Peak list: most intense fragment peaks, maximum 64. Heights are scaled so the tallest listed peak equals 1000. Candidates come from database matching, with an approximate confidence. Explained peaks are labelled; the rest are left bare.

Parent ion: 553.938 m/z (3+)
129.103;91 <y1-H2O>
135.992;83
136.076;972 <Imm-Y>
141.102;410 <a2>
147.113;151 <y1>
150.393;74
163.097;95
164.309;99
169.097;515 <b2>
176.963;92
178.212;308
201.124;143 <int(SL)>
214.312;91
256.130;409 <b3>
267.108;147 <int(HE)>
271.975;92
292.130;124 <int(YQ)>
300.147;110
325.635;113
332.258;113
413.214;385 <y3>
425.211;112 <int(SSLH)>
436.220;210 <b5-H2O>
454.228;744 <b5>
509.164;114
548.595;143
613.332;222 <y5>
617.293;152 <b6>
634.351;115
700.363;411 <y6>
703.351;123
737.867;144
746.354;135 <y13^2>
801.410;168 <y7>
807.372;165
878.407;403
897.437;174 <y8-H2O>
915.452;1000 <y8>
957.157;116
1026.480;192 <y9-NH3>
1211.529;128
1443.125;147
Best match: PASPTYQNTSSLHEK (prob. 99%)
Molecular formula: C71H110N20O26

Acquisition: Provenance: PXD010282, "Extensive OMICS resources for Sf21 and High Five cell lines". The study covers Spodoptera frugiperda and Trichoplusia ni. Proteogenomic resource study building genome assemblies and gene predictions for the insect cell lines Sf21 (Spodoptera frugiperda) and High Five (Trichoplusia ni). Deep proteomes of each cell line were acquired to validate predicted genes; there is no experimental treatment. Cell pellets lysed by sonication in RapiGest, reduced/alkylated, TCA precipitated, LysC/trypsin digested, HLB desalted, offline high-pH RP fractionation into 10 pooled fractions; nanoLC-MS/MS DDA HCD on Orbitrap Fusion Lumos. Sample details: strain: High Five; material: cells; extract: tryptic peptides, high pH reversed-phase prefractionated; method: MaxQuant Andromeda peak list, HCD FTMS. enzyme=trypsin. Where isotope peaks gave a fragment's charge, it was converted to its singly charged m/z.